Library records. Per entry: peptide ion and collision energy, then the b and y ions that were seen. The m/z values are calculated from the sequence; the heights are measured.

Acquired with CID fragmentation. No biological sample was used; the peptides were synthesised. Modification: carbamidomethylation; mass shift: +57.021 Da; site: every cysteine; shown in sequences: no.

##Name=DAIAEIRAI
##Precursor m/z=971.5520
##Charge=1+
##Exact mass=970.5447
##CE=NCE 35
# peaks
300.155 / 0.7 b_3
359.240 / 3.1 y_3
371.193 / 1.0 b_4
472.324 / 25.2 y_4
500.235 / 4.9 b_5
601.367 / 1.3 y_5
613.319 / 1.8 b_6
672.404 / 1.4 y_6
769.420 / 15.6 b_7
785.488 / 1.9 y_7
840.457 / 7.7 b_8
856.525 / 100.0 y_8

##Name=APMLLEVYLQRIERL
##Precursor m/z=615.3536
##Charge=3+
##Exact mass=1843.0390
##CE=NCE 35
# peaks
209.126 / 0.1 y_3^2+
265.668 / 0.1 y_4^2+
288.203 / 1.0 y_2
300.138 / 3.4 b_3
343.719 / 1.3 y_5^2+
407.748 / 2.6 y_6^2+
413.222 / 7.5 b_4
417.246 / 0.6 y_3
464.290 / 6.3 y_7^2+
526.306 / 8.0 b_5
530.330 / 1.7 y_4
545.822 / 11.0 y_8^2+
595.356 / 22.6 y_9^2+
655.348 / 2.9 b_6
657.866 / 1.2 b_11^2+
659.878 / 60.9 y_10^2+
686.431 / 0.4 y_5
714.408 / 0.2 b_12^2+
716.420 / 100.0 y_11^2+
754.417 / 1.7 b_7
772.962 / 68.5 y_12^2+
778.929 / 0.3 b_13^2+
814.489 / 0.1 y_6
838.482 / 83.7 y_13^2+
856.979 / 0.4 b_14^2+
887.008 / 7.0 y_14^2+
917.480 / 1.3 b_8
1030.564 / 0.4 b_9
1158.623 / 0.2 b_10

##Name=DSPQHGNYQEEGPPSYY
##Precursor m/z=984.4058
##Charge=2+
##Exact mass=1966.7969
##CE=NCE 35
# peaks
300.119 / 0.3 b_3
345.145 / 3.2 y_2
428.178 / 1.4 b_4
432.177 / 2.3 y_3
450.186 / 1.8 b_8^2+
529.229 / 9.4 y_4
565.237 / 3.8 b_5
622.258 / 1.8 b_6
626.282 / 79.5 y_5
671.768 / 0.6 b_12^2+
683.304 / 47.4 y_6
720.295 / 4.8 b_13^2+
736.301 / 11.1 b_7
768.821 / 8.6 b_14^2+
770.821 / 1.4 y_13^2+
812.337 / 49.7 b_15^2+
812.346 / 49.7 y_7
883.376 / 67.9 y_15^2+
893.869 / 100.0 b_16^2+
899.364 / 23.9 b_8
926.892 / 12.6 y_16^2+
941.389 / 21.5 y_8
1027.423 / 35.3 b_9
1069.447 / 14.4 y_9
1156.465 / 37.8 b_10
1232.511 / 7.5 y_10
1285.508 / 73.3 b_11
1342.529 / 68.7 b_12
1346.554 / 0.5 y_11
1403.575 / 3.6 y_12
1439.582 / 7.6 b_13
1536.635 / 0.6 b_14
1540.634 / 2.0 y_13
1623.667 / 3.5 b_15
1765.745 / 0.1 y_15

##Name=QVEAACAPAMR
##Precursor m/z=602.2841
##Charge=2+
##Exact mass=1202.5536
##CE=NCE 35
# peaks
175.119 / 2.4 y_1
228.134 / 10.5 b_2
273.147 / 1.2 y_5^2+
306.159 / 3.1 y_2
353.162 / 3.9 y_6^2+
357.177 / 8.1 b_3
377.197 / 2.8 y_3
388.681 / 1.1 y_7^2+
424.199 / 8.9 y_8^2+
428.214 / 8.0 b_4
474.249 / 96.7 y_4
488.721 / 7.9 y_9^2+
499.251 / 22.7 b_5
538.255 / 6.3 y_10^2+
545.286 / 63.1 y_5
659.282 / 9.1 b_6
705.317 / 100.0 y_6
730.319 / 19.8 b_7
776.354 / 50.7 y_7
827.372 / 1.3 b_8
847.391 / 25.1 y_8
898.409 / 2.4 b_9
976.434 / 41.3 y_9
1029.449 / 5.3 b_10
1075.502 / 4.7 y_10

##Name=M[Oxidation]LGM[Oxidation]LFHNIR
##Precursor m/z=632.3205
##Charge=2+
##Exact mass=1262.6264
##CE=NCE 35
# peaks
261.127 / 27.9 b_2
288.203 / 64.3 y_2
318.148 / 13.6 b_3
400.232 / 2.3 y_6^2+
402.246 / 67.9 y_3
431.701 / 8.2 b_7^2+
465.184 / 17.0 b_4
502.261 / 74.0 y_8^2+
539.305 / 100.0 y_4
545.265 / 28.4 b_9^2+
578.268 / 46.5 b_5
686.373 / 57.9 y_5
725.336 / 10.6 b_6
799.457 / 42.3 y_6
862.395 / 23.2 b_7
946.493 / 26.9 y_7
976.438 / 50.9 b_8
1003.514 / 48.8 y_8
1089.522 / 34.8 b_9

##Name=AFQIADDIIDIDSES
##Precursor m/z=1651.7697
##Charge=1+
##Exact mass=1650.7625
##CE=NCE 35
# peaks
460.255 / 0.2 b_4
531.293 / 1.9 b_5
550.235 / 0.1 y_5
646.320 / 3.3 b_6
665.262 / 0.6 y_6
761.346 / 8.8 b_7
778.346 / 2.4 y_7
874.430 / 46.2 b_8
891.431 / 3.2 y_8
987.515 / 51.8 b_9
1006.458 / 2.5 y_9
1102.542 / 41.3 b_10
1121.484 / 2.0 y_10
1192.522 / 3.8 y_11
1215.626 / 100.0 b_11
1305.606 / 2.6 y_12
1330.652 / 20.4 b_12
1417.685 / 11.9 b_13
1433.664 / 11.8 y_13
1546.727 / 69.2 b_14
1580.733 / 0.5 y_14

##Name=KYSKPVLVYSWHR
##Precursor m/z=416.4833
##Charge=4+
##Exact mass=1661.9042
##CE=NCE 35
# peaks
146.586 / 0.2 b_2^2+
156.593 / 7.3 y_2^2+
166.757 / 0.2 y_3^3+
175.119 / 24.3 y_1
190.102 / 0.1 b_3^2+
202.120 / 1.0 b_5^3+
235.143 / 3.4 b_6^3+
249.632 / 6.3 y_3^2+
250.122 / 2.4 y_5^3+
254.150 / 2.7 b_4^2+
272.837 / 0.3 b_7^3+
283.145 / 1.6 y_6^3+
292.166 / 2.8 b_2
293.148 / 10.3 y_4^2+
302.676 / 2.5 b_5^2+
312.178 / 48.9 y_2
320.840 / 1.6 y_7^3+
352.211 / 9.7 b_6^2+
360.215 / 4.0 b_9^3+
374.680 / 30.6 y_5^2+
379.198 / 6.5 b_3
386.214 / 100.0 y_9^3+
389.225 / 9.2 b_10^3+
408.753 / 25.3 b_7^2+
424.214 / 15.0 y_6^2+
428.912 / 1.4 y_10^3+
451.252 / 2.4 b_11^3+
457.923 / 26.3 y_11^3+
458.287 / 26.3 b_8^2+
480.756 / 52.7 y_7^2+
498.257 / 29.2 y_3
507.293 / 21.0 b_4
530.290 / 16.2 y_8^2+
539.818 / 7.2 b_9^2+
578.817 / 28.9 y_9^2+
583.334 / 9.5 b_10^2+
585.289 / 28.6 y_4
604.345 / 2.2 b_5
642.864 / 3.3 y_10^2+
676.374 / 1.7 b_11^2+
686.380 / 6.6 y_11^2+
703.414 / 2.0 b_6
748.353 / 19.2 y_5
816.498 / 0.6 b_7
847.421 / 3.1 y_6
915.566 / 0.3 b_8
960.505 / 0.8 y_7

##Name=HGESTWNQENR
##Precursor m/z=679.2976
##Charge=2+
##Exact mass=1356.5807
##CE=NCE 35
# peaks
195.088 / 12.5 b_2
256.609 / 0.6 b_5^2+
289.162 / 28.0 y_2
324.130 / 21.4 b_3
411.162 / 8.3 b_4
418.204 / 15.6 y_3
512.210 / 9.6 b_5
517.736 / 1.9 y_8^2+
535.220 / 1.0 b_9^2+
546.263 / 19.3 y_4
592.242 / 2.3 b_10^2+
610.768 / 7.4 y_10^2+
660.306 / 53.3 y_5
698.289 / 14.9 b_6
812.332 / 14.5 b_7
846.385 / 50.7 y_6
940.391 / 10.7 b_8
947.433 / 38.8 y_7
1034.465 / 99.1 y_8
1069.433 / 33.3 b_9
1163.508 / 67.2 y_9
1183.476 / 9.3 b_10
1220.529 / 100.0 y_10